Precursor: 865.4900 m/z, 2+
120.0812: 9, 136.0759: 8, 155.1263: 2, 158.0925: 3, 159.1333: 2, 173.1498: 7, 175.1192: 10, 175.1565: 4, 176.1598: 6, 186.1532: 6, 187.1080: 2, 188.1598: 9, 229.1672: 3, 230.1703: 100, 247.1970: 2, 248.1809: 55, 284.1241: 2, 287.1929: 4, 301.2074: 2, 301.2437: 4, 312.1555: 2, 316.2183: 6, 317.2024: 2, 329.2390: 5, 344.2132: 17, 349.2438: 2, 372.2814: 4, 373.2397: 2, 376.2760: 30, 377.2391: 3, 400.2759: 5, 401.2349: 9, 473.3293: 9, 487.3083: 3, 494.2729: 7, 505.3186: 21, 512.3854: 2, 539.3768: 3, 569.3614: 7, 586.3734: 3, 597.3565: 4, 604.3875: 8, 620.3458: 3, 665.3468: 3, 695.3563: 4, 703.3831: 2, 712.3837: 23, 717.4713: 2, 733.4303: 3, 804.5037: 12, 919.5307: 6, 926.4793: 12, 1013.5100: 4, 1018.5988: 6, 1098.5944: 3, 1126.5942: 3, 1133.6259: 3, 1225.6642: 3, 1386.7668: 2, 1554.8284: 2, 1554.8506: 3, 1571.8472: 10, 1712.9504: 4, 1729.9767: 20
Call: [TMT6plex]-NGPVDVDSLVEK[TMT6plex] (0.99)
Mods: a TMT 6/10/11-plex tag on the N-terminus and a TMT 6/10/11-plex tag on K12 | Precursor error: -0.5 ppm | Matched intensity: 59% | Cleavages seen: 10 of 11 | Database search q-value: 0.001 | Measured neutral mass: 1728.965 Da
Peak labels:
376.2760	y1
505.3186	y2
604.3875	y3
717.4713	y4
804.5037	y5
919.5307	y6
1018.5988	y7
1133.6259	y8
1386.7668	y11
344.2132	b1
401.2349	b2
597.3565	b4
712.3837	b5
926.4793	b7
1013.5100	b8
1126.5942	b9
1225.6642	b10
487.3083	y2-H2O
586.3734	y3-H2O
695.3563	b5-NH3
316.2183	a1
373.2397	a2
569.3614	a4
1098.5944	a9
1729.9767	p
312.1555	internal PVD
230.1703	tag ion

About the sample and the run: Sample conditions: organism: Eulimnogammarus verrucosus; material: whole body; mixed conditions: heat shock (24.6 °C, 24 h), control 6 °C before and after exposition, pooled reference. The peptides result from digestion with trypsin. Recorded on Q Exactive. The peak lists were processed by MaxQuant, which moves fragments of known charge to their 1+ m/z.